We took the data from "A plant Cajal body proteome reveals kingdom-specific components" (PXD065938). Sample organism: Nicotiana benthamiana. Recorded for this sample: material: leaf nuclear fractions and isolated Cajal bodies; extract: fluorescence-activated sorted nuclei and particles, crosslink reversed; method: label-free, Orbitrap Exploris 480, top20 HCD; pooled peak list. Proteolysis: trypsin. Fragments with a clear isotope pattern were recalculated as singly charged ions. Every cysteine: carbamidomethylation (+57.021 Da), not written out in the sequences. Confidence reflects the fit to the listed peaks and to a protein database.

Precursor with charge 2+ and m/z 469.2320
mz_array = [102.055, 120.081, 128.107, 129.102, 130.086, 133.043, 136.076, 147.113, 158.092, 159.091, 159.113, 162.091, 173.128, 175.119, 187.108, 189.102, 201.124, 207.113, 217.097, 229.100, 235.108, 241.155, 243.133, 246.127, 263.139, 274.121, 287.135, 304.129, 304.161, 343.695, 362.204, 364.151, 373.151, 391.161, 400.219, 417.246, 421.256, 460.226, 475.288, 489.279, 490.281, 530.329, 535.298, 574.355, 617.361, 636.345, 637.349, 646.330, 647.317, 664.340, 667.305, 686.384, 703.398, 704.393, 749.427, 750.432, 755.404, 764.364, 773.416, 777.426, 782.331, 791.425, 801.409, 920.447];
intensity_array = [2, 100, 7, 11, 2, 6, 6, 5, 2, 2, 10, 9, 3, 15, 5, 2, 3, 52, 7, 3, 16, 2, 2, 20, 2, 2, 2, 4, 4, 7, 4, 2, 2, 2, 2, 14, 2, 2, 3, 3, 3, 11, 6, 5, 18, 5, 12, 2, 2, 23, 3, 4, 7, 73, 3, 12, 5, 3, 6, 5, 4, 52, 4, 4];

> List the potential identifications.
#1 CLENFVR - 0.98

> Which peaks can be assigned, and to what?
102.06 -> immonium E; 120.08 -> immonium F; 133.04 -> a1; 158.09 -> y1-17; 175.12 -> y1; 246.13 -> a2; 274.12 -> b2; 373.15 -> int ENF-18; 391.16 -> int ENF; 421.26 -> y3; 460.23 -> precursor-18(2+); 535.30 -> y4; 646.33 -> y5-18; 647.32 -> y5-17; 664.34 -> y5; 777.43 -> y6